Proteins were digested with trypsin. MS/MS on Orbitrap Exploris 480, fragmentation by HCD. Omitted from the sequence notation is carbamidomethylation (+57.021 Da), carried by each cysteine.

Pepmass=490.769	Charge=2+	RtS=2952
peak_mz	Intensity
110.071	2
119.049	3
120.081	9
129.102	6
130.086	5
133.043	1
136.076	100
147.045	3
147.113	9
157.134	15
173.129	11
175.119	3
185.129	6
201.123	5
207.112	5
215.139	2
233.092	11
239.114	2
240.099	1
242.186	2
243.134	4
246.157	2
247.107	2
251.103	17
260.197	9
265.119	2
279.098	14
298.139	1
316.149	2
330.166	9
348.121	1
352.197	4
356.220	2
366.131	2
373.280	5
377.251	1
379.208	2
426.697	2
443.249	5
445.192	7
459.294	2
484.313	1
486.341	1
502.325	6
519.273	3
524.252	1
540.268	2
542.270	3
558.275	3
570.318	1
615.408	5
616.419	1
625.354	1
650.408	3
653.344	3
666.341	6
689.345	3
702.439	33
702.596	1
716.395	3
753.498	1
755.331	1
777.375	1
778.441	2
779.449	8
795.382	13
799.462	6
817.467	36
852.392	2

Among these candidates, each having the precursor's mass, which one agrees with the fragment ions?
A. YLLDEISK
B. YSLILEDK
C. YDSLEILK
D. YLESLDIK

C

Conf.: firm, 99%
Assigned peaks: y1-H2O+ at 129.102, y1-NH3+ at 130.086, Imm-Y at 136.076, y1+ at 147.113, internal-SL-CO at 173.129, internal-SL at 201.123, internal-LE-CO at 215.139, y2-H2O+ at 242.186, internal-LE at 243.134, a2+ at 251.103, y2+ at 260.197, b2+ at 279.098, internal-DSL-H2O at 298.139, internal-DSL at 316.149, internal-SLE at 330.166, b3-H2O+ at 348.121, internal-LEI at 356.220, b3+ at 366.131, y3+ at 373.280, internal-SLEI at 443.249, internal-DSLE at 445.192, y4-H2O+ at 484.313, y4+ at 502.325, y5+ at 615.408, y6+ at 702.439, y7-H2O+ at 799.462, y7+ at 817.467
Likely also present: THLPGFVEQAGALK/3 at m/z 489.94, with b2+ at 239.114, b3+ at 352.197, y5+ at 459.294, b6+ at 653.344, y7+ at 716.395